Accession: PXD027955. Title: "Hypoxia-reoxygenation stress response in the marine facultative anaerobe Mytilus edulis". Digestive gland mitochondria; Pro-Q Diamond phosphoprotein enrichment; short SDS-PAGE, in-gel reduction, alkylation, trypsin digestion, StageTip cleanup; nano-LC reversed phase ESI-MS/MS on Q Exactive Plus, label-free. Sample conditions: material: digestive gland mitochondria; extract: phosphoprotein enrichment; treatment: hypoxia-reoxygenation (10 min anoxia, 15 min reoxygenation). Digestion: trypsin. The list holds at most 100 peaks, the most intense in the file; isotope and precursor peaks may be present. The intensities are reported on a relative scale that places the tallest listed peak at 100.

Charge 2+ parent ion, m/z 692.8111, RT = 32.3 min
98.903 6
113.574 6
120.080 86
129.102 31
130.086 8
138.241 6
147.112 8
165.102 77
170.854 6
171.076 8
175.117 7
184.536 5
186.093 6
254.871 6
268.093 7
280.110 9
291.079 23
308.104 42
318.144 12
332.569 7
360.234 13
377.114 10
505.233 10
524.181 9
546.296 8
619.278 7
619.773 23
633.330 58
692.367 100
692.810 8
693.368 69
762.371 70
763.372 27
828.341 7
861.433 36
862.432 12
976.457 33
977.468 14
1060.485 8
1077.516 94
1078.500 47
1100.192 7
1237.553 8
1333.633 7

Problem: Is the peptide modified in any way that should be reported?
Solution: Yes, it bears carbamidomethylation on C2.

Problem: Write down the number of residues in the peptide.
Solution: The peptide has 12 residues.

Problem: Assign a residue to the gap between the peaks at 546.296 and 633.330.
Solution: gap=87.034; residue=serine (S); residue mass=87.032

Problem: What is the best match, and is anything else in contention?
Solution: FC[+57.0215]TDVESGEGRK
Match probability: 99%
Lower-ranked matches: none found

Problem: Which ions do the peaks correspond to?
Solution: 120.080 imm F, 129.102 y1-H2O, 130.086 y1-NH3, 147.112 y1, 280.110 a2, 308.104 b2, 360.234 y3, 377.114 int C[+57.0215]TD, 524.181 b4, 546.296 y5, 619.278 y11²⁺, 633.330 y6, 692.810 p²⁺, 762.371 y7, 763.372 y7 M+1, 861.433 y8, 862.432 y8 M+1, 976.457 y9, 977.468 y9 M+1, 1060.485 y10-NH3, 1077.516 y10, 1237.553 y11

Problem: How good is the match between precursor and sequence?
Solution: The m/z calculates to 692.8117, so the error is -0.9 ppm.

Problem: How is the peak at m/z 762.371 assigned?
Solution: The annotation at m/z 762.371 is y7, which stands for the last 7 residues (ESGEGRK), charge 1+.

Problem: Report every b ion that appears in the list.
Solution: b2 and b4.